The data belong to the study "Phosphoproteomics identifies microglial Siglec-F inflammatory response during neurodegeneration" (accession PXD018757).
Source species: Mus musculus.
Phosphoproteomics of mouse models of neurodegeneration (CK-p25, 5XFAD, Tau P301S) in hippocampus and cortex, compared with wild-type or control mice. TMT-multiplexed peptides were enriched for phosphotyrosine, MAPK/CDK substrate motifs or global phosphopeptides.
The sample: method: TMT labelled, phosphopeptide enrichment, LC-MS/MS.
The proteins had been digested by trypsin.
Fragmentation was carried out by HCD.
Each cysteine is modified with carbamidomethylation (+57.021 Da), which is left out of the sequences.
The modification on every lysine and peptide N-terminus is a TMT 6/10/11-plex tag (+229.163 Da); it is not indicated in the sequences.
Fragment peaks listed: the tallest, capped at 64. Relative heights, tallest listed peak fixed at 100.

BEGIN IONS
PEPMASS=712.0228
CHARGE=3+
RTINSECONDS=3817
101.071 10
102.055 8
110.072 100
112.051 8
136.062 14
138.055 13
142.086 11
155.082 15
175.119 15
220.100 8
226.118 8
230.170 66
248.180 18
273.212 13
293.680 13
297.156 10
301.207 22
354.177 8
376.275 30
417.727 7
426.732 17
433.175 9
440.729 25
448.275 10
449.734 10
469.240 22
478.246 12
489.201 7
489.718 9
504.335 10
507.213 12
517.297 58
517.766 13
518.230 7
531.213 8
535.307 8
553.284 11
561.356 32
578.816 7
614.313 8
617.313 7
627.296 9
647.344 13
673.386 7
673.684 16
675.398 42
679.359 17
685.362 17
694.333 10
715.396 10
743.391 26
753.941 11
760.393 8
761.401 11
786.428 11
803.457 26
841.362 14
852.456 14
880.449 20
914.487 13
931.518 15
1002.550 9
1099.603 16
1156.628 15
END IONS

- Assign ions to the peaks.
  y1 +K	376.275
y2 +Q	504.335
y3 +G	561.356
y4 +N	675.398
y5 +Q	803.457
y6 +Q	931.518
y7 +A	1002.550
y8 +P	1099.603
y9 +G	1156.628
y9 2+	578.816
y10 2+ +H	647.344
y12 2+ +PE	760.393
b1 +A	301.207
b2 +F	448.275
b5 +S[Phospho]PE	841.362
b6 2+ +H	489.718
b7 2+ +G	518.230
y5-NH3	786.428
y6-NH3	914.487
b3-H3PO4	517.297
b5-H3PO4	743.391
b6-H3PO4	880.449
b6-H3PO4 2+	440.729
b7-H3PO4 2+	469.240
b8-H3PO4 2+	517.766
b9-H3PO4 2+	553.284
b10-H3PO4 2+	617.313
a1	273.212
prec-H3PO4 3+	679.359
internal GP	155.082
internal GPA	226.118
internal PAQ	297.156
internal GPAQ	354.177
imm(Q)	101.071
imm(E)	102.055
imm(H)	110.072
intact tag	230.170

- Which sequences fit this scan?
  AFS[Phospho]PEHGPAQQNGQK
Confidence in the match: confident